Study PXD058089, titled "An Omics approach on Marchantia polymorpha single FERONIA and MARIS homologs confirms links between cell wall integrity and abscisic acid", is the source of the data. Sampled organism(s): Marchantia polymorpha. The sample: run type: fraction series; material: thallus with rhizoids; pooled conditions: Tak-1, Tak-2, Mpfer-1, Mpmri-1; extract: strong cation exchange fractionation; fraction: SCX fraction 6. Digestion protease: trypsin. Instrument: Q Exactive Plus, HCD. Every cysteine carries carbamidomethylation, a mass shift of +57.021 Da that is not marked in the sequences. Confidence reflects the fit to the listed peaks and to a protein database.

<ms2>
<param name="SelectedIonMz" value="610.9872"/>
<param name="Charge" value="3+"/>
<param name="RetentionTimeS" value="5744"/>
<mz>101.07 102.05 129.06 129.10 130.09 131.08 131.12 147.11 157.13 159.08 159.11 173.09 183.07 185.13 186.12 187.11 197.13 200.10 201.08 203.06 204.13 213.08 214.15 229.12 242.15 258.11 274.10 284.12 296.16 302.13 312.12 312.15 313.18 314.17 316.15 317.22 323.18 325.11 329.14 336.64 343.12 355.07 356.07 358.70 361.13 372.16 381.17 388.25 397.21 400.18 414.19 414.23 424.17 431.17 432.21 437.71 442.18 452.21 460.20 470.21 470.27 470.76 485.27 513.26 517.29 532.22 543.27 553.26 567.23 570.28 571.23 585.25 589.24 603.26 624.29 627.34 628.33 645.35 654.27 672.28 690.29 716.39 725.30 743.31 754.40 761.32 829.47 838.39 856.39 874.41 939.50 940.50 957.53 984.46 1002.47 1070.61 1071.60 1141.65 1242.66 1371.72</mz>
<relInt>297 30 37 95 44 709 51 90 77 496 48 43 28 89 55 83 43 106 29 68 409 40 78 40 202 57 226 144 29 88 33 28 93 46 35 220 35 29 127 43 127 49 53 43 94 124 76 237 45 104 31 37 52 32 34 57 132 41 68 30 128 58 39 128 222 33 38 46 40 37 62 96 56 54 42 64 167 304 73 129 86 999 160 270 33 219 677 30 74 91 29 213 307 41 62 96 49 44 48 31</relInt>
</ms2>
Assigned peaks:
- 101.07: Imm-Q
- 102.05: Imm-E
- 129.10: y1-H2O
- 130.09: y1-NH3
- 131.08: a2
- 147.11: y1
- 157.13: int. AL-CO
- 159.08: b2
- 159.11: y3^2
- 173.09: int. TA
- 183.07: int. EA-H2O
- 185.13: int. AL
- 186.12: y2-H2O
- 187.11: y2-NH3
- 200.10: int. AQ
- 201.08: int. EA
- 203.06: int. DS
- 204.13: y2
- 214.15: int. LQ-CO
- 229.12: int. VE
- 242.15: int. LQ
- 258.11: int. QE
- 274.10: b3
- 284.12: int. DSV-H2O
- 302.13: int. DSV
- 313.18: int. ALQ
- 314.17: y6-H2O^2
- 316.15: int. SVE
- 317.22: y3
- 323.18: y6^2
- 329.14: int. AQE
- 343.12: b4-H2O
- 358.70: y7^2
- 361.13: b4
- 388.25: y4
- 400.18: int. AQEA
- 414.23: int. TALQ
- 431.17: int. DSVE
- 432.21: a5
- 460.20: b5
- 517.29: y5
- 571.23: b6-H2O
- 589.24: b6
- 627.34: y6-H2O
- 628.33: y6-NH3
- 645.35: y6
- 672.28: b7-H2O
- 690.29: b7
- 716.39: y7
- 743.31: b8-H2O
- 761.32: b8
- 829.47: y8
- 856.39: b9-H2O
- 874.41: b9
- 940.50: y9-NH3
- 957.53: y9
- 984.46: b10-H2O
- 1002.47: b10
- 1070.61: y10
- 1141.65: y11
Best match: SADSVETALQIAQEALGK
Probability: 99%
Lower-ranked matches: none close
Error: +1.5 ppm | Cleavages seen: 16 of 17 | Residues whose order the peaks leave open: S1-A2